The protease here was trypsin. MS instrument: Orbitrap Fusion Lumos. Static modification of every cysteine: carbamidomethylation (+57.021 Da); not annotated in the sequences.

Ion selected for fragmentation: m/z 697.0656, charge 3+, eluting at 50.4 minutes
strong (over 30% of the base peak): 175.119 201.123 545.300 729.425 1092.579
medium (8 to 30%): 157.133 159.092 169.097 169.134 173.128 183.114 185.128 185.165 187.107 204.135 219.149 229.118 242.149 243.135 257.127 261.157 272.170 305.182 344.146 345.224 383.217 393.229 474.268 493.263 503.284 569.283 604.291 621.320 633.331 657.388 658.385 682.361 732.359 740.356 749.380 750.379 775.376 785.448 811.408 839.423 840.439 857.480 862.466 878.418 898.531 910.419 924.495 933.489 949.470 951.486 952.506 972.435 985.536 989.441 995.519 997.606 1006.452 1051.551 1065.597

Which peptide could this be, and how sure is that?
#1 KISSIQQIVPALELAN(deam)AHR (prob. 0.98)

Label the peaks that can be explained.
y10 at 1092.579, y1 at 175.119, b7 at 785.448, y7 at 811.408, y3 at 383.217, b8 at 898.531, y9 at 995.519, b9 at 997.606, y6 at 682.361, y8 at 924.495, b6 at 657.388, y5 at 569.283, b7^2 at 393.229

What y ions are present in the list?
y1, y3, y5, y6, y7, y8, y9 and y10.

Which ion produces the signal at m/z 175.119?
The identity of the m/z 175.119 peak is y1: the last residue (R), charge 1+.

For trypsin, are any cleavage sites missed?
1: after K1.